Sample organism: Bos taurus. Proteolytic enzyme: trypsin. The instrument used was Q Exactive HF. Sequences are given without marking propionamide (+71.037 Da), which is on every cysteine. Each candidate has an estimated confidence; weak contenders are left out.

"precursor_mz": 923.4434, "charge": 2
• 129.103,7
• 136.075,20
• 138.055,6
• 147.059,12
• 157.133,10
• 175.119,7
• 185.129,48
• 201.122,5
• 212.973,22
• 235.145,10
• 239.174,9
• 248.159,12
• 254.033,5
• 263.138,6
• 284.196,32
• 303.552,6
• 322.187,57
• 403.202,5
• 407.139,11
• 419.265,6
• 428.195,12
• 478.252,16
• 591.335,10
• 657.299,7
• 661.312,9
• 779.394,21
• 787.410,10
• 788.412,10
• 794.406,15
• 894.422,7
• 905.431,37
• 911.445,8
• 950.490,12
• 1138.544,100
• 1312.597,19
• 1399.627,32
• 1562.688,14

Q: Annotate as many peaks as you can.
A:
y10	1138.544
b2	185.129
y12	1399.627
b3	284.196
y7	779.394
immonium Y	136.075
y11	1312.597
y4	478.252
y13	1562.688
y2	248.159
a2	157.133
y5	591.335
internal VY-CO	235.145
y1-H2O	129.103
y8	894.422
internal VY	263.138
internal GMIT	403.202

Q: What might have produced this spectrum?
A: IAVYSCPFDGMITETK
Chance of being right: 99%